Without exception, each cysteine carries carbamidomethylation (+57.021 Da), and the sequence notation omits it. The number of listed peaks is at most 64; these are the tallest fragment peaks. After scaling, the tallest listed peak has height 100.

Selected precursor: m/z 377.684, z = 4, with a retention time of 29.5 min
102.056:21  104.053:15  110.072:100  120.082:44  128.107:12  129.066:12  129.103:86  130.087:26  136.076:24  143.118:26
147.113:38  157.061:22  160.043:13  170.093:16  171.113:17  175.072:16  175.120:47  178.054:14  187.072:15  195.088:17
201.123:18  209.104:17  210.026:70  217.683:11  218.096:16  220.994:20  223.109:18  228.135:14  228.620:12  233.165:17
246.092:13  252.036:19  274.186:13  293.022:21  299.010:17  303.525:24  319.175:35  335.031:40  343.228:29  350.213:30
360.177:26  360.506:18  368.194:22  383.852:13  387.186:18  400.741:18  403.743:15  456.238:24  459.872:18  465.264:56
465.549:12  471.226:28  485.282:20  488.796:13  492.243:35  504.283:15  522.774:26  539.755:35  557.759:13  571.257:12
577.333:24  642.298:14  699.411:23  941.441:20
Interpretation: LNMAHGELADHSGR (firm, 99%)
PTMs: none
Calculated mass: 1506.6998 Da
Share of listed intensity explained: 28%
Backbone bonds with an ion: 10 of 13
Measured neutral mass: 1506.707 Da
Order not fixed by the main ion series: G6-L8, S12-G13
Peak identities:
175.120 → y1 +R
319.175 → y3 +SG
456.238 → y4 +H
228.620 → y4 2+
571.257 → y5 +D
642.298 → y6 +A
941.441 → y9 +GEL
471.226 → y9 2+
539.755 → y10 2+ +H
360.177 → y10 3+
383.852 → y11 3+ +A
465.549 → y13 3+ +NM
228.135 → b2 +LN
102.056 → immonium E
104.053 → immonium M
110.072 → immonium H

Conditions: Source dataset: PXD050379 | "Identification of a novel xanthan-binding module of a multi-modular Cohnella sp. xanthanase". Organism of origin: Cohnella sp. Culture supernatants in LDS buffer, short NuPAGE run, in-gel trypsin digestion; nanoLC C18 110 min gradient on Q Exactive HF-X, positive DDA HCD; MaxQuant LFQ. Experimental condition: strain: 56 VKM B-36720; genome: JAZDQE000000000; material: culture supernatant (secretome); extract: in-gel tryptic digest. Protease for the digest: trypsin. The data were collected using HCD fragmentation.